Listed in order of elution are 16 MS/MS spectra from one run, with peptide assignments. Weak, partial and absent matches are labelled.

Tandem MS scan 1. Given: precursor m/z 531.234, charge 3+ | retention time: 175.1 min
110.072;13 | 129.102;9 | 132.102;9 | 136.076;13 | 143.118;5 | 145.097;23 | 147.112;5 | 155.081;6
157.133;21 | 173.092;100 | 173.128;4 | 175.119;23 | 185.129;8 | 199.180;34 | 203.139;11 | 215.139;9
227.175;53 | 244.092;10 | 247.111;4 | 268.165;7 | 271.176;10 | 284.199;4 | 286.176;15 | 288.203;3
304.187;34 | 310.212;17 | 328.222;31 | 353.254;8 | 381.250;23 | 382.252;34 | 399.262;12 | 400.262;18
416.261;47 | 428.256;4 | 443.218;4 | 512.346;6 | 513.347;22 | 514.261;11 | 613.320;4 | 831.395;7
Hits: {"ALDYC[Carboxymethyl]HSMGIMHR": "90%"}
Matched intensity: 14%; Bond coverage: 5 of 12; Residues whose order the peaks leave open: A1-L2, D3-H6, S7-M8, G9-I10, M11-H12
Fragment ions: 175.119 [y1]; 157.133 [a2]; 136.076 [Y immonium]; 110.072 [H immonium]; 185.129 [b2]; 831.395 [y7]; 613.320 [y5]; 443.218 [y3]

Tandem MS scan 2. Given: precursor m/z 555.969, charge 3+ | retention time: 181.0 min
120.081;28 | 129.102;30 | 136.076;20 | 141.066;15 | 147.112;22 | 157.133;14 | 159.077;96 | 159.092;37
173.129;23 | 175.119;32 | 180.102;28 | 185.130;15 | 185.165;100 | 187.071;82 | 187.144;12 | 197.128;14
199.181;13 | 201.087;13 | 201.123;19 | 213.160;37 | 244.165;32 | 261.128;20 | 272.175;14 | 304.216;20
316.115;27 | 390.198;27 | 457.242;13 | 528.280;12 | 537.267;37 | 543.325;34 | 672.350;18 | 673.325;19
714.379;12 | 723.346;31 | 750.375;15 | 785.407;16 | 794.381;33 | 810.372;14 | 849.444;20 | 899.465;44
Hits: {"ALIGATNPADAQPGTIR": "60%"}
Fragment ions: 543.325 [y5]; 175.119 [y1]; 185.130 [b2]; 157.133 [a2]

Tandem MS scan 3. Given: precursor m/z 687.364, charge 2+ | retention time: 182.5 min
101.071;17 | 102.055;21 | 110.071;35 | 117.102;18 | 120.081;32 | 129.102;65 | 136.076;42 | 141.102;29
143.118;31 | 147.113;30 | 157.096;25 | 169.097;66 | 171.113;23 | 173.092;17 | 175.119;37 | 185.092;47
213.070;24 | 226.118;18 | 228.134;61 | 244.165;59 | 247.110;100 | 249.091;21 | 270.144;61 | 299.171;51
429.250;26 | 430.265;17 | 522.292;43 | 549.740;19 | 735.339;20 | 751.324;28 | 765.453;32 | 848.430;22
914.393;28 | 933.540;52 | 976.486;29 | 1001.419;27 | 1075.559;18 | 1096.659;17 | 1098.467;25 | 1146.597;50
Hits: {"VQAVQLC[Carboxymethyl]QSALR": "99%"}
Matched intensity: 24%; Bond coverage: 6 of 11; Source protein: Nesprin-1 (SYNE1, U3E960); Residues whose order the peaks leave open: V1-Q2, C7-L11
Fragment ions: 228.134 [b2]; 299.171 [b3]; 1146.597 [y10]; 175.119 [y1]; 976.486 [y8]; 429.250 [y4-NH3]; 848.430 [y7]; 735.339 [y6]; 1075.559 [y9]; 101.071 [Q immonium]

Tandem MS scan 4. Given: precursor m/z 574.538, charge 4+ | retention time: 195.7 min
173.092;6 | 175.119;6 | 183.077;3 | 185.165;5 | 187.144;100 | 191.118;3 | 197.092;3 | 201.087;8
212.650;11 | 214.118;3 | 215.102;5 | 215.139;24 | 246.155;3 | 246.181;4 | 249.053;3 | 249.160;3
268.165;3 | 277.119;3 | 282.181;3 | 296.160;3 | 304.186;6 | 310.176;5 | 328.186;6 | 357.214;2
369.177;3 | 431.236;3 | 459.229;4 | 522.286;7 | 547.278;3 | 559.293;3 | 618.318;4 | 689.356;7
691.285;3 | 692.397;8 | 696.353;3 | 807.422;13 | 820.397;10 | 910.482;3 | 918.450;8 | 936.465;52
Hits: {"EAIVNSC[Carboxymethyl]VFVHQTLHQANAR": "90%"}
Matched intensity: 12%; Bond coverage: 7 of 19; Residues whose order the peaks leave open: E1-A2, I3-Q12, T13-L14, A17-N18
Fragment ions: 201.087 [b2]; 175.119 [y1]; 173.092 [a2]; 296.160 [b3-H2O]; 910.482 [y8]; 559.293 [y5]; 246.155 [y2]; 431.236 [y4]; 696.353 [y6]; 183.077 [b2-H2O]

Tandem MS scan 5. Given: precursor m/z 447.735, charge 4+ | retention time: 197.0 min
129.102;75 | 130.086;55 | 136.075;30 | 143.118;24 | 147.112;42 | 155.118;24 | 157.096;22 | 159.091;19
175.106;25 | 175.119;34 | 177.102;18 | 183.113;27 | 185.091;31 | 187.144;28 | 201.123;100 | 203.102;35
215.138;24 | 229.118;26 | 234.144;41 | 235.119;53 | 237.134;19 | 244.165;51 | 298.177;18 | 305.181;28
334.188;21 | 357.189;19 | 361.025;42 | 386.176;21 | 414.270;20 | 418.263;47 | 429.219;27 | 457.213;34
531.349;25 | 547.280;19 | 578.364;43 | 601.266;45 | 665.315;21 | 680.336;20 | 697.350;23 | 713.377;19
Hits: {"DRGGASGFLTLHNAFPK": "90%"}
Matched intensity: 30%; Bond coverage: 6 of 16; Source protein: Voltage-dependent calcium channel gamma-8 subunit (CACNG8, F7BBI2); Residues whose order the peaks leave open: D1-G4, S6-G7, F8-L11, H12-F15
Fragment ions: 129.102 [y1-H2O]; 130.086 [y1-NH3]; 244.165 [y2]; 601.266 [b7]; 147.112 [y1]; 457.213 [b5]; 429.219 [a5]; 386.176 [b4]; 713.377 [y6]; 357.189 [y6^2]
Likely interfering peptide: DLKPENLLLASK [z=3] - 229.118 [b2]; 234.144 [y2]; 305.181 [y3]; 418.263 [y4]; 531.349 [y5]; 697.350 [b6]

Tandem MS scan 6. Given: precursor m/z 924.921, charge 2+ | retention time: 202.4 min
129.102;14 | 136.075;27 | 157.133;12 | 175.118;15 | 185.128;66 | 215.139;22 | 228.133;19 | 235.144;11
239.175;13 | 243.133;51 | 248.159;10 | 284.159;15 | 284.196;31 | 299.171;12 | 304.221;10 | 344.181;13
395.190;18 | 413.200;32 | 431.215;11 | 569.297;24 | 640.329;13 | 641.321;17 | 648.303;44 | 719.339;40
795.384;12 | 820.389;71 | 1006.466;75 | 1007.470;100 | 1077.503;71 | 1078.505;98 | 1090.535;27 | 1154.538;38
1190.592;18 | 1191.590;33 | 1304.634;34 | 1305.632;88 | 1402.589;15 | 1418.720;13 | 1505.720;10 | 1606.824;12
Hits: {"IAVYSC[Carboxymethyl]PFDGM[Oxidation]ITETK": "90%"}
Matched intensity: 20%; Bond coverage: 6 of 15; Residues whose order the peaks leave open: I1-A2, S5-C6, P7-D9, G10-E14, T15-K16
Fragment ions: 185.128 [b2]; 1154.538 [y10]; 284.196 [b3]; 136.075 [Y immonium]; 1090.535 [y10-CH4SO]; 1402.589 [y12]; 129.102 [y1-H2O]; 795.384 [y7]; 157.133 [a2]; 248.159 [y2]

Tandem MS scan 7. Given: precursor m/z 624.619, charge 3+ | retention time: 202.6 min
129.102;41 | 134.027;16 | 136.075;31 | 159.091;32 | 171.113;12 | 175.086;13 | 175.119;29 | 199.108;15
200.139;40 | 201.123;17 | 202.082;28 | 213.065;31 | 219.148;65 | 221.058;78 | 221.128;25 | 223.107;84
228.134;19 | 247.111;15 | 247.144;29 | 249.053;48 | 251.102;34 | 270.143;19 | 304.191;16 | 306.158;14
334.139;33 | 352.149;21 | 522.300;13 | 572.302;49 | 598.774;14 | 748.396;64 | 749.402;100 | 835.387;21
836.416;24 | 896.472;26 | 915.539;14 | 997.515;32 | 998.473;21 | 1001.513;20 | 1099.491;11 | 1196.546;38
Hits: {"SC[Carboxymethyl]LSNLPTYSGHFTMR": "90%"}
Matched intensity: 27%; Bond coverage: 6 of 15; Residues whose order the peaks leave open: S1-C2, L3-L6, T8-Y9, S10-T14
Fragment ions: 221.058 [a2]; 249.053 [b2]; 1196.546 [y10]; 334.139 [a3]; 136.075 [Y immonium]; 175.119 [y1]; 352.149 [int TYS]; 835.387 [y7]; 598.774 [y10^2]; 306.158 [y2]; 1099.491 [y9]

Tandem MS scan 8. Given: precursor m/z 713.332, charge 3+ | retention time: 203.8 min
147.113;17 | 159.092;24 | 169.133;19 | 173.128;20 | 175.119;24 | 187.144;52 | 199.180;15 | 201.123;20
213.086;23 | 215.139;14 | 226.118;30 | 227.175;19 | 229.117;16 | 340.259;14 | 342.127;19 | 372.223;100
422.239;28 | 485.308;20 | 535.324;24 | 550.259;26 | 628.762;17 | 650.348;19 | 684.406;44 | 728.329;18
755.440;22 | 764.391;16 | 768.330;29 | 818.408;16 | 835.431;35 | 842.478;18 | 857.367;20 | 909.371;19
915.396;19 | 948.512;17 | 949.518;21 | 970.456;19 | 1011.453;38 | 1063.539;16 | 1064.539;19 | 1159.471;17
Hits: {"EADEMHTLLQLEC[Carboxymethyl]EKYK": "90%"}
Matched intensity: 10%; Bond coverage: 4 of 16; Source protein: Kinectin 1 (KTN1, A0A2R8MHR7); Residues whose order the peaks leave open: E1-Q10, C13-Y16
Fragment ions: 857.367 [y6]; 970.456 [y7]; 909.371 [b8-H2O]; 728.329 [y5]; 147.113 [y1]

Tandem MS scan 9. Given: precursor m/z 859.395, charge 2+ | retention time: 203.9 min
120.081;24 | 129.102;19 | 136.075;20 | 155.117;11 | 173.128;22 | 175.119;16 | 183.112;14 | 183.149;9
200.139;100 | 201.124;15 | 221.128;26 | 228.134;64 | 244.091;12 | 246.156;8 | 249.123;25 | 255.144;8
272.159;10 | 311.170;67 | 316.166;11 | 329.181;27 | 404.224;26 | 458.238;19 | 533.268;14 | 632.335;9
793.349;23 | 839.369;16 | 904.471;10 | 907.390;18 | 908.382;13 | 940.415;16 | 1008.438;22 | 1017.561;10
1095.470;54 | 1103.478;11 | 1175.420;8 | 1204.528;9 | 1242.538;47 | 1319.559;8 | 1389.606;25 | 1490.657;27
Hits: {"NITFFSTNC[Carboxymethyl]VEGTAR": "99%"}
Matched intensity: 72%; Bond coverage: 12 of 14; Residues whose order the peaks leave open: N1-I2, G12-T13
Fragment ions: 200.139 [a2]; 311.170 [b3-H2O]; 228.134 [b2]; 1095.470 [y10]; 1242.538 [y11]; 329.181 [b3]; 1490.657 [y13]; 221.128 [int TF-CO]; 404.224 [y4]; 1389.606 [y12]; 249.123 [int TF]; 120.081 [F immonium]; 793.349 [y7]; 1008.438 [y9]; 458.238 [b4-H2O]; 907.390 [y8]; 175.119 [y1]; 533.268 [y5]; 632.335 [y6]; 246.156 [y2]

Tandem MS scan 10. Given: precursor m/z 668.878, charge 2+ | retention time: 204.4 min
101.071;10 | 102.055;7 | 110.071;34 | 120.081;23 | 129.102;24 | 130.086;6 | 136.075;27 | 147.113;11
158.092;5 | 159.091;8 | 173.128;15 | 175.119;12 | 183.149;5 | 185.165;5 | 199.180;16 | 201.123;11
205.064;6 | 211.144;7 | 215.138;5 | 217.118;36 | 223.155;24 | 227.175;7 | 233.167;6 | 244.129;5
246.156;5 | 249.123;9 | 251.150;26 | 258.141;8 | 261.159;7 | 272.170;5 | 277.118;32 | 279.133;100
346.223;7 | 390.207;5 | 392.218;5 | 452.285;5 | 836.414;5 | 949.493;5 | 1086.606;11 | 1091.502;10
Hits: {"HLLEVEDLLQK": "90%"}
Matched intensity: 32%; Bond coverage: 4 of 10; Residues whose order the peaks leave open: H1-L2, L3-D7, L9-Q10
Fragment ions: 110.071 [H immonium]; 251.150 [b2]; 129.102 [y1-H2O]; 223.155 [a2]; 1086.606 [y9]; 147.113 [y1]; 101.071 [Q immonium]; 258.141 [y2-NH3]; 346.223 [b3-H2O]; 102.055 [E immonium]; 130.086 [y1-NH3]; 949.493 [b8]; 836.414 [b7]

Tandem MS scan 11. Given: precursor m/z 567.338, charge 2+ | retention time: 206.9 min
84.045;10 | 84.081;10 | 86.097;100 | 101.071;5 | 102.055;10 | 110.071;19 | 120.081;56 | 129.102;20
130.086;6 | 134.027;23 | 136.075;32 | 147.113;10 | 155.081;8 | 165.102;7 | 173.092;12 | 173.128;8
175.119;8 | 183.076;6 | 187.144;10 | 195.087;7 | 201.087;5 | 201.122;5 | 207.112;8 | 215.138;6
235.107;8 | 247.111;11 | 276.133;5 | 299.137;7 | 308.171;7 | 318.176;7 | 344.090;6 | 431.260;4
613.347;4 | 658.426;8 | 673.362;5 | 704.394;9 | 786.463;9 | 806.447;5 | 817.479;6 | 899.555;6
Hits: {"AYLQALSVLR": "90%"}
Matched intensity: 37%; Bond coverage: 3 of 9; Residues whose order the peaks leave open: A1-Y2, L3-Q4, A5-L9
Fragment ions: 86.097 [L/I immonium]; 136.075 [Y immonium]; 84.045 [Q-NH3 immonium]; 175.119 [y1]; 235.107 [b2]; 658.426 [y6]; 207.112 [a2]; 899.555 [y8]; 101.071 [Q immonium]

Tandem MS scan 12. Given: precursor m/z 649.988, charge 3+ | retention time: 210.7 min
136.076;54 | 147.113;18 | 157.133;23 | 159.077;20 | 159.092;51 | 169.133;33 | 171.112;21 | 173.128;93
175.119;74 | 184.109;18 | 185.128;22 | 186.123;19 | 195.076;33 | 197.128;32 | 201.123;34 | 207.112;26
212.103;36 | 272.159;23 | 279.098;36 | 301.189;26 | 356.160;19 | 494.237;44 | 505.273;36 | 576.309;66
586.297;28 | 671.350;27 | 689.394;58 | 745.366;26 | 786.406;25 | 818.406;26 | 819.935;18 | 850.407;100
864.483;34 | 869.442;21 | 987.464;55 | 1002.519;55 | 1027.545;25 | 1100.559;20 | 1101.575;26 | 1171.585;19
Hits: {"NPTFM[Oxidation]GLALHC[Carboxymethyl]IASVGSR": "99%"}
Matched intensity: 54%; Bond coverage: 11 of 17; Residues whose order the peaks leave open: N1-P2, F4-M5, G6-L7, S14-S17
Fragment ions: 850.407 [y8]; 175.119 [y1]; 576.309 [y6]; 689.394 [y7]; 987.464 [y9]; 494.237 [y9^2]; 212.103 [b2]; 505.273 [y5]; 195.076 [b2-NH3]; 586.297 [y11^2]; 671.350 [y13^2]; 818.406 [y15^2]; 786.406 [y15-CH4SO^2]; 157.133 [int LA-CO]; 272.159 [int IAS]; 185.128 [int LA]; 171.112 [int GL]; 159.077 [int AS]; 1100.559 [y10]; 1171.585 [y11]; 184.109 [a2]

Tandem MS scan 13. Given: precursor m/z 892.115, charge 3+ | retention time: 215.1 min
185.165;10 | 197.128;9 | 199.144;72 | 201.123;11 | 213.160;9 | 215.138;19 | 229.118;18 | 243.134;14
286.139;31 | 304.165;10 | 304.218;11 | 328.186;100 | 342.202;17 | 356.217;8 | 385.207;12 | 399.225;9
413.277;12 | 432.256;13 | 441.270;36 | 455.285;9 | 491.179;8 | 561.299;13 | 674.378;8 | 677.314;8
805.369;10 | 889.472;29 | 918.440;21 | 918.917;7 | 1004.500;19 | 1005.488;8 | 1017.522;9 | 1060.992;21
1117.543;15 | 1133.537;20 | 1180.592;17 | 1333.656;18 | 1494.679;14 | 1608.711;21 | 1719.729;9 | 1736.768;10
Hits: {"VVEILGDIVQNC[Carboxymethyl]SLEDSQIEKER": "99%"}
Matched intensity: 85%; Bond coverage: 15 of 22; Source protein: Cytochrome b-c1 complex subunit 1, mitochondrial (UQCRC1, F7IEL0); Residues whose order the peaks leave open: G6-V9, S13-L14, S17-Q18, E22-R23
Fragment ions: 328.186 [b3]; 199.144 [b2]; 441.270 [b4]; 286.139 [int LGD]; 889.472 [y7]; 1608.711 [y13]; 1060.992 [y18^2]; 1133.537 [y9]; 215.138 [int EI-CO]; 1004.500 [y8]; 229.118 [int VE]; 1333.656 [y11]; 342.202 [int VEI]; 1117.543 [y19^2]; 243.134 [int EI]; 1494.679 [y12]; 561.299 [y4]; 432.256 [y3]; 385.207 [int GDIV]; 413.277 [a4]; 201.123 [int SL]; 1736.768 [y14]; 304.165 [y2]; 185.165 [int IV-CO]; 213.160 [int IV]; 455.285 [int VEIL]; 399.225 [int ILGD]; 674.378 [y5]; 491.179 [int C[Carboxymethyl]SLE]; 356.217 [int EIL]

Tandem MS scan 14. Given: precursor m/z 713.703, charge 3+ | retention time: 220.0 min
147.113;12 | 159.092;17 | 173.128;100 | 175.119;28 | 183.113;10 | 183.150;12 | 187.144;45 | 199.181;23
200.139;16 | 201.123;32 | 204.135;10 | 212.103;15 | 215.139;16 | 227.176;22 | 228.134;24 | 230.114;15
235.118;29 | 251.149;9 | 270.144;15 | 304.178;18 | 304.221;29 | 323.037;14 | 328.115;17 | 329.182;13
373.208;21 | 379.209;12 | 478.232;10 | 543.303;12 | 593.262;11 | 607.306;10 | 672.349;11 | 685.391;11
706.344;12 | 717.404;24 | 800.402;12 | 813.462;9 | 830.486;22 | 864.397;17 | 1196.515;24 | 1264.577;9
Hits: {"QLHPQLLLPDDYLDC[Carboxymethyl]LGK": "90%"}
Matched intensity: 19%; Bond coverage: 9 of 17; Source protein: Glypican-1 (GPC1, A0A8I3WBP0); Residues whose order the peaks leave open: Q1-H3, P4-L6, P9-Y12, C15-L16
Fragment ions: 1196.515 [y10]; 717.404 [b6]; 830.486 [b7]; 379.209 [b3]; 147.113 [y1]; 706.344 [y6]; 593.262 [y5]; 204.135 [y2]; 478.232 [y4]; 813.462 [b7-NH3]

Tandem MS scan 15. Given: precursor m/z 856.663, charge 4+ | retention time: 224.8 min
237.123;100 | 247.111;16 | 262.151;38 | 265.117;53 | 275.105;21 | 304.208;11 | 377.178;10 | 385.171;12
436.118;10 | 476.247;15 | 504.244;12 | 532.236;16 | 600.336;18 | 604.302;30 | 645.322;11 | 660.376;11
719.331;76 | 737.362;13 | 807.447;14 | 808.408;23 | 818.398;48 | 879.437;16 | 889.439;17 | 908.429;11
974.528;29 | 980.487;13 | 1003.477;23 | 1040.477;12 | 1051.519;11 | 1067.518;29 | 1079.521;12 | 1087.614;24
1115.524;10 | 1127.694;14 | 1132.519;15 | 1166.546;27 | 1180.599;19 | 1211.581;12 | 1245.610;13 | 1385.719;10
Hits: {"TYLSAEYNLETSRHEGLDVIENAVDNLDSR": "90%"}
Matched intensity: 50%; Bond coverage: 11 of 29; Residues whose order the peaks leave open: T1-Y2, L3-D18, N26-L27, S29-R30
Fragment ions: 237.123 [a2]; 719.331 [y6]; 265.117 [b2]; 818.398 [y7]; 262.151 [y2]; 604.302 [y5]; 1003.477 [y9]; 889.439 [y8]; 1132.519 [y10]; 1245.610 [y11]; 1040.477 [b18^2]; 377.178 [y3]

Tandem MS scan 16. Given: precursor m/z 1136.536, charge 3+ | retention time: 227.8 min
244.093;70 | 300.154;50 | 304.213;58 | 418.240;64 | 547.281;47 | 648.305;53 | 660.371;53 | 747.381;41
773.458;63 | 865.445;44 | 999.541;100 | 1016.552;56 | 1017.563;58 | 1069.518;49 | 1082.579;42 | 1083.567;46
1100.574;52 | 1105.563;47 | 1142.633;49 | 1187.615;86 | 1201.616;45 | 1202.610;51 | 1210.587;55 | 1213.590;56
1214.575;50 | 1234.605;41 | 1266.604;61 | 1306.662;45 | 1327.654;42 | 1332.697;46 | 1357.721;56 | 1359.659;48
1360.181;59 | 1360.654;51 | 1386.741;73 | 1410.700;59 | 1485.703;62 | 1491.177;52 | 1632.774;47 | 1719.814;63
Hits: {"LADQC[Carboxymethyl]TGLQGFLVFHSFGGGTGSGFTSLLM[Oxidation]ER": "90%"}
Matched intensity: 24%; Bond coverage: 9 of 31; Residues whose order the peaks leave open: L1-D3, Q4-T6, G7-Q9, G10-H15, G18-T21, G22-S23, G24-F25, T26-R32
Fragment ions: 1719.814 [y17]; 1485.703 [y15]; 1213.590 [y11]; 1210.587 [y23^2]; 300.154 [b3]; 1069.518 [y9]; 1359.659 [y26^2]; 1632.774 [y16]; 865.445 [y7]; 747.381 [y6-NH3]

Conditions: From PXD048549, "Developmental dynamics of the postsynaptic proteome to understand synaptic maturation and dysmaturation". The study covers Callithrix jacchus and Mus musculus. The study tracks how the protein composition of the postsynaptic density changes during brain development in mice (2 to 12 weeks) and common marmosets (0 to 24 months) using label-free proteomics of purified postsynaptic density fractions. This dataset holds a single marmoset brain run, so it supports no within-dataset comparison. Postsynaptic density purified by differential and sucrose gradient centrifugation; reduction, carboxymethylation, desalting, trypsin digestion; nano-LC C18 250 min gradient on Q Exactive HF-X, positive mode, top-10 data-dependent acquisition, label-free quantification. Experimental condition: health: normal; time: adult; extract: postsynaptic density fraction. The digesting enzyme was trypsin. The instrument in this experiment was Q Exactive HF-X; ions were fragmented by HCD.